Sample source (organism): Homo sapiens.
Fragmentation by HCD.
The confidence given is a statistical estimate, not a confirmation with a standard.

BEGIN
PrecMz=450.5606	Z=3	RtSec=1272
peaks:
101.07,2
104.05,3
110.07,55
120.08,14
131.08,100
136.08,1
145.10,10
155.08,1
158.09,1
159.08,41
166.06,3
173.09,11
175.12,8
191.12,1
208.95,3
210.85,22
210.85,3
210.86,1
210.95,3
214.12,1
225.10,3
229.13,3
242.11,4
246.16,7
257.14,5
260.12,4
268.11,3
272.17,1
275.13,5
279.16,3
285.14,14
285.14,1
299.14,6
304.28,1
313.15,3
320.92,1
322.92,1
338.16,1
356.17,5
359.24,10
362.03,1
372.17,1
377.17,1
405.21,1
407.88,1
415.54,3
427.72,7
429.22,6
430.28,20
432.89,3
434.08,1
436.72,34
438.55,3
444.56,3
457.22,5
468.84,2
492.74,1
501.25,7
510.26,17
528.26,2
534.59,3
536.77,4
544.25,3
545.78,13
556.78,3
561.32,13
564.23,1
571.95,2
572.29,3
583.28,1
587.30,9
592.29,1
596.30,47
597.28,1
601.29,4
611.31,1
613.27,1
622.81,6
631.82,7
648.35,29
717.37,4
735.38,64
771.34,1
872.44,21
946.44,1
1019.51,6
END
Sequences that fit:
1) SATAFHSSMALAR - firm
Elemental formula: C57H92N18O18S; Mass error: +3.1 ppm; Cleavages seen: 12 of 12; Neutral mass: 1348.660 Da; Residues whose order the peaks leave open: none
Marked peaks: y1 (175.12) | y2 (246.16) | y3 (359.24) | y4 (430.28) | y5 (561.32) | y6 (648.35) | y7 (735.38) | y8 (872.44) | y8 2+ (436.72) | y9 (1019.51) | y9 2+ (510.26) | y10 2+ (545.78) | y11 2+ (596.30) | y12 2+ (631.82) | b2 (159.08) | b3 (260.12) | y1-NH3 (158.09) | y2-NH3 (229.13) | y7-H2O (717.37) | y8-H2O 2+ (427.72) | y9-H2O 2+ (501.25) | y10-H2O 2+ (536.77) | y11-H2O 2+ (587.30) | y12-H2O 2+ (622.81) | b3-H2O (242.11) | b4-H2O (313.15) | b6-H2O (597.28) | b6-H2O 2+ (299.14) | b8-H2O (771.34) | a2 (131.08) | parent-H2O 3+ (444.56) | internal-AT-CO (145.10) | internal-AT-H2O (155.08) | internal-AT (173.09) | internal-HS (225.10) | internal-FH-CO (257.14) | internal-FH (285.14) | internal-AFH (356.17) | internal-FHS (372.17) | internal-TAFH (457.22) | M immonium (104.05) | H immonium (110.07) | F immonium (120.08)